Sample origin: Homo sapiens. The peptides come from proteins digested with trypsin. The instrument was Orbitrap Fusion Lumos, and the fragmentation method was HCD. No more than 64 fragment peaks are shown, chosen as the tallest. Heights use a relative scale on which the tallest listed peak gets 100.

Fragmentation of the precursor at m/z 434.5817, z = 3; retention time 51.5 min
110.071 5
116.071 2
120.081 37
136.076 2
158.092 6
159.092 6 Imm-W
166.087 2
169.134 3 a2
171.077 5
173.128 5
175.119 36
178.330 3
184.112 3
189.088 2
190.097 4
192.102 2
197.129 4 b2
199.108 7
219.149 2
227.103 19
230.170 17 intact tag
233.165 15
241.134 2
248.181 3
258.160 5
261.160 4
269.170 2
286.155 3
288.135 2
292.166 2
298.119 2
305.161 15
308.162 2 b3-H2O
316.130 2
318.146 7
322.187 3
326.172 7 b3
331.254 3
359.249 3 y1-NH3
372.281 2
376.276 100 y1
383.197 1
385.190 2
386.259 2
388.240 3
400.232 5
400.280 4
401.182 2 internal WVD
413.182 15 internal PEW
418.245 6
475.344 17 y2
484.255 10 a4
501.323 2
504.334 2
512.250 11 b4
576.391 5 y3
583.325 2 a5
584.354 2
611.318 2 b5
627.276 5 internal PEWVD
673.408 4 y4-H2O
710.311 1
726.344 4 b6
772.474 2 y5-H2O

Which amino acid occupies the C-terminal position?
Lysine (K).

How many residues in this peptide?
9 residues long.

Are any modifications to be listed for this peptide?
Yes. Present: a TMT 6/10/11-plex tag on K9.

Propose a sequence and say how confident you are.
VPEWVDTVK(tmt) - 99%